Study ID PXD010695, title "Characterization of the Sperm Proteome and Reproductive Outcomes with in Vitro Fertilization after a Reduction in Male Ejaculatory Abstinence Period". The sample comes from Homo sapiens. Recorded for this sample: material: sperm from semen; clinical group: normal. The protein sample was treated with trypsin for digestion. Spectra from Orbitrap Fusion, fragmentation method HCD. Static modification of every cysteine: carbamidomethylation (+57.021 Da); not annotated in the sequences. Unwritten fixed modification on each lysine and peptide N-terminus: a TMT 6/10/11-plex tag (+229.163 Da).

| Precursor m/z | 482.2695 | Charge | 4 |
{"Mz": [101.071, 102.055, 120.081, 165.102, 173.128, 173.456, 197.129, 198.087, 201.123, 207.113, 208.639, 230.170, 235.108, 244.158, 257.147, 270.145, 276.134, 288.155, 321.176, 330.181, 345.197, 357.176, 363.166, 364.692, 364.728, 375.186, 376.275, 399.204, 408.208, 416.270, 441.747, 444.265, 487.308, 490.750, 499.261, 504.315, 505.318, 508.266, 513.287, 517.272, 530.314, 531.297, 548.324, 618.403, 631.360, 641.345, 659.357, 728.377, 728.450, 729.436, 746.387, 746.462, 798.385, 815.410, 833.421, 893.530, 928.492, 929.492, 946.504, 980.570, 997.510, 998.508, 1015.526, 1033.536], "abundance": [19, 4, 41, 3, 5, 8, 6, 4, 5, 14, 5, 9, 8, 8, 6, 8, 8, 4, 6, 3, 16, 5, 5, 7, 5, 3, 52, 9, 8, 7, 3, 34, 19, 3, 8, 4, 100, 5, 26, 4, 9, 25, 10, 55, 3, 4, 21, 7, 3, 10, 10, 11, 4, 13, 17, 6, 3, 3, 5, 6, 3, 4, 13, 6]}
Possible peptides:
1. DVSQSSISFQIEK | confident, 99%
Calculated monoisotopic mass: 1925.0512 Da | Bonds covered: 12 of 12 | Source protein: Semenogelin-2 (SEMG2, Q02383) | Species: Homo sapiens | Measured neutral mass: 1925.049 Da
Fragment annotation: [(101.07, "Q immonium"), (102.06, "E immonium"), (120.08, "F immonium"), (173.13, "int SI-CO"), (201.12, "int SI"), (207.11, "int SF-CO"), (230.17, "tag ion"), (235.11, "int SF"), (244.16, "y2-H2O++"), (270.15, "int SSI-H2O"), (276.13, "int FQ"), (288.16, "int SSI"), (345.20, "b1+"), (363.17, "int SFQ"), (364.73, "y4-H2O++"), (375.19, "int SSIS"), (376.28, "y1+"), (416.27, "a2+"), (444.27, "b2+"), (487.31, "y2-H2O+"), (505.32, "y2+"), (513.29, "b3-H2O+"), (531.30, "b3+"), (618.40, "y3+"), (631.36, "a4+"), (641.35, "b4-H2O+"), (659.36, "b4+"), (728.38, "b5-H2O+"), (728.45, "y4-H2O+"), (729.44, "y4-NH3+"), (746.39, "b5+"), (746.46, "y4+"), (815.41, "b6-H2O+"), (833.42, "b6+"), (893.53, "y5+"), (928.49, "b7-H2O+"), (929.49, "b7-H2O+ isotope"), (946.50, "b7+"), (980.57, "y6+"), (1015.53, "b8-H2O+"), (1033.54, "b8+")]